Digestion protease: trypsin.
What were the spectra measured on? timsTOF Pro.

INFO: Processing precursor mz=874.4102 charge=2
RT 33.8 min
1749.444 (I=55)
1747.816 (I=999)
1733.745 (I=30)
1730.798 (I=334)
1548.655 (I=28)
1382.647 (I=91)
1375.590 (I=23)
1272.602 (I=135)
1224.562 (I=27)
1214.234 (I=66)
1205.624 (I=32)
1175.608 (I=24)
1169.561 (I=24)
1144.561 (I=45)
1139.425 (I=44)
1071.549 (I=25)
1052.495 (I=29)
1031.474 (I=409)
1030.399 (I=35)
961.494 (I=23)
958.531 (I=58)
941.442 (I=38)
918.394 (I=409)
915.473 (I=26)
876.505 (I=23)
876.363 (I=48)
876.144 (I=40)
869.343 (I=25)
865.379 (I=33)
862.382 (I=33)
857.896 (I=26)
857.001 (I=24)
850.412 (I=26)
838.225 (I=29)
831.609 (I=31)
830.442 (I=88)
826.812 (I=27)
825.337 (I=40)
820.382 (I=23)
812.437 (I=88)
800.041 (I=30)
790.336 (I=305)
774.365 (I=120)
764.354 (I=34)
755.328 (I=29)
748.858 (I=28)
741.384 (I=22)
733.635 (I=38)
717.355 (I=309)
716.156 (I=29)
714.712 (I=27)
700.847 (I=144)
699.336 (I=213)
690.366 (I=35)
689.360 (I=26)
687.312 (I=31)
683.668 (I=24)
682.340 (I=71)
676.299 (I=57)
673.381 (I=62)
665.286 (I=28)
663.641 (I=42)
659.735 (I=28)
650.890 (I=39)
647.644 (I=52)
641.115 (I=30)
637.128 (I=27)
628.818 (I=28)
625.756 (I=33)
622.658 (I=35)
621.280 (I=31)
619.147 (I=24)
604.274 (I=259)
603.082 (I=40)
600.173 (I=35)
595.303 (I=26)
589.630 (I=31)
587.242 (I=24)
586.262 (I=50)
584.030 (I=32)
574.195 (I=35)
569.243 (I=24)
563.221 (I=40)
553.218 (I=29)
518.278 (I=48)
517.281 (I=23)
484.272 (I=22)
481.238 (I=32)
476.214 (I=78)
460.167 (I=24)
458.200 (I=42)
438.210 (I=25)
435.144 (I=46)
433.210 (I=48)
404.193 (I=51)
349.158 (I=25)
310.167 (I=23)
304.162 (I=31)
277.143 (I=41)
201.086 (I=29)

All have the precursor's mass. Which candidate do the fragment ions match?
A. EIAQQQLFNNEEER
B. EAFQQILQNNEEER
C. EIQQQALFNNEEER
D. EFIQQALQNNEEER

B
The number of matched b and y ions is 4 for A, 15 for B, 4 for C and 8 for D.

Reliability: 0.99
Fragment assignments: 304.16 (y2); 433.21 (y3); 676.30 (y5); 790.34 (y6); 918.39 (y7); 1031.47 (y8); 1144.56 (y9); 1272.60 (y10); 700.85 (y11^2); 774.37 (y12^2); 201.09 (b2); 476.21 (b4); 604.27 (b5); 717.36 (b6); 830.44 (b7); 1382.65 (y11-H2O); 458.20 (b4-H2O); 586.26 (b5-H2O); 587.24 (b5-NH3); 699.34 (b6-H2O); 812.44 (b7-H2O); 1169.56 (b10-NH3); 689.36 (a6); 1747.82 (precursor); 404.19 (internal FQQ); 517.28 (internal FQQI)